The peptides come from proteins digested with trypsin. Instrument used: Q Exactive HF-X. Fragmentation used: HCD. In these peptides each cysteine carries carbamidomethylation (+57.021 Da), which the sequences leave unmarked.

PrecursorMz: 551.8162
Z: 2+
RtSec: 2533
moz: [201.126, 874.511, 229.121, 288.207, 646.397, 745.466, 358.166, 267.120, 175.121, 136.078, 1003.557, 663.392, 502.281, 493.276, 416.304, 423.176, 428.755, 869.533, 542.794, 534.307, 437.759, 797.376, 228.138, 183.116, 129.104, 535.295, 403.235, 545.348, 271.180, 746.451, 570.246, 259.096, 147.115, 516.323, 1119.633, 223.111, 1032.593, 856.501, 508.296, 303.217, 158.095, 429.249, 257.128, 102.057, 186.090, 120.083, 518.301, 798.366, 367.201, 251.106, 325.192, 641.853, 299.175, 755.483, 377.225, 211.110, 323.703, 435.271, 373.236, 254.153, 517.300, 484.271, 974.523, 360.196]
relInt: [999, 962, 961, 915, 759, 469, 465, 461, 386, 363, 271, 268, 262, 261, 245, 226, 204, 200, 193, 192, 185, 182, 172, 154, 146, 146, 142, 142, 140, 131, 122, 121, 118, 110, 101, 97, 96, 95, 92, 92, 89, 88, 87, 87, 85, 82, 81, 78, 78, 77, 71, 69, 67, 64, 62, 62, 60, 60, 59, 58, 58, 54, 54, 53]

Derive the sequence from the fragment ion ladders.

Precursor m/z = 551.8162, charge = 2+, neutral mass = 1101.618 Da.

y ladder from the C-terminus, baseline water + proton = 19.018:
y1 147.115: +128.097 = K
y2 303.217: +156.102 = R
y3 416.304: +113.087 = L/I
y4 545.348: +129.044 = E
y5 646.397: +101.049 = T
y6 745.466: +99.069 = V
y7 874.511: +129.045 = E
y8 1003.557: +129.046 = E
From the end of the y ladder to the whole peptide (MH+): 99.07 = V

The b series goes from the N-terminus, and its starting value is a proton (1.007):
b2 229.121: +228.114 = possibly D + L/I, or E + V
b3 358.166: +129.045 = E

Peptide matched to the spectrum: VEEVTELRK, computed mass 1101.603 Da. Note that the steps do not separate L from I.

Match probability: 99%
Fragment assignments: immonium E (102.057) | y1-H2O (129.104) | y1 (147.115) | a2 (201.126) | b2-H2O (211.110) | b2 (229.121) | int(EE) (259.096) | y2 (303.217) | y5++ (323.703) | b3 (358.166) | y6++ (373.236) | y3 (416.304) | y7-H2O++ (428.755) | y7-NH3++ (429.249) | y7++ (437.759) | y8-H2O++ (493.276) | y8++ (502.281) | y4 (545.348) | y5 (646.397) | y6 (745.466) | y7-H2O (856.501) | y7 (874.511) | y8 (1003.557)